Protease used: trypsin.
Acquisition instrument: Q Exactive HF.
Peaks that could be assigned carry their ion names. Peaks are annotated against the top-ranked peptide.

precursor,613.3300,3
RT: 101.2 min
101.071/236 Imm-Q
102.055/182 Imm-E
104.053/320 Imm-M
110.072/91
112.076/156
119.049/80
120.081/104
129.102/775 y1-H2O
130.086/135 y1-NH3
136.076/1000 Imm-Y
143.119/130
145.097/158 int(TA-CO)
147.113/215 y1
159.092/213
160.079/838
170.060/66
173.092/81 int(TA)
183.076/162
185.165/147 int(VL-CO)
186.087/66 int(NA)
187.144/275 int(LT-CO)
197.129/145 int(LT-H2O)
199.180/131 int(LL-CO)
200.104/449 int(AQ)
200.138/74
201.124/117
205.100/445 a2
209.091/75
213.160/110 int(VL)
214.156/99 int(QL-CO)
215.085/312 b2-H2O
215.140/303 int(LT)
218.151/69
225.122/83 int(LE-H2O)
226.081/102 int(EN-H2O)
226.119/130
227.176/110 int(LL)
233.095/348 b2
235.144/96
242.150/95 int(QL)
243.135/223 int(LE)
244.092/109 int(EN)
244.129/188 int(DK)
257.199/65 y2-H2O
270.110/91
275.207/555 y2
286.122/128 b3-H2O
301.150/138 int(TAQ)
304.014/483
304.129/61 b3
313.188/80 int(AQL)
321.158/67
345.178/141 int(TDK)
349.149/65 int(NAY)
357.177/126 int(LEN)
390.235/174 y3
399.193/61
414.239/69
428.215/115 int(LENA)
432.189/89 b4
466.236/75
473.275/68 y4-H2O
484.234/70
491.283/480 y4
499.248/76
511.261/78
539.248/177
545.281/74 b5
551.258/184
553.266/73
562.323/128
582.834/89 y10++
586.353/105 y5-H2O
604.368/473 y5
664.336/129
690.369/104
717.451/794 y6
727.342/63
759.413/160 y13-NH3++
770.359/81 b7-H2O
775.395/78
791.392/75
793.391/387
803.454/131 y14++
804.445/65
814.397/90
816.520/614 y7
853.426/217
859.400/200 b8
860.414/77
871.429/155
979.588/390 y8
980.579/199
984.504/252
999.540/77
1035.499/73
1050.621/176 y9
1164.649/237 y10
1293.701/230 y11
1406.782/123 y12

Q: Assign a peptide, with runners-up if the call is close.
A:
* MTAQLENAYVLLTDKK: very high, 99%

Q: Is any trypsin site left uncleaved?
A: 1, on the C-terminal side of K15.

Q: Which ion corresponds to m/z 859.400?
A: m/z 859.400 is assigned as b8, that is, the first 8 residues (MTAQLENA), charge 1+.

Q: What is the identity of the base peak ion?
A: The peak at m/z 136.076 is Imm-Y: the immonium ion of tyrosine.